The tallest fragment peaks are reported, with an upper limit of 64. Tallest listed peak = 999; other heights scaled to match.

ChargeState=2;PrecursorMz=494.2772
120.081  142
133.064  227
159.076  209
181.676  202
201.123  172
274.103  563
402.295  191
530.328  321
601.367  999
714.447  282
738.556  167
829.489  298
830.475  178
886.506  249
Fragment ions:
  530.328 y4
  601.367 y5
  714.447 y6
  829.489 y7
  886.506 y8
  159.076 b2
  274.103 b3
Interpretation: TGDIAELLR
Posterior probability: 99%
Modified residues: none | Elemental formula: C42H74N12O15 | Calculated mass: 986.5397 Da | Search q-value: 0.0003 | Order not fixed by the main ion series: E6-R9

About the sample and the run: Taxon: Arabidopsis thaliana. Proteolytic enzyme: trypsin. Acquisition instrument: LTQ Orbitrap.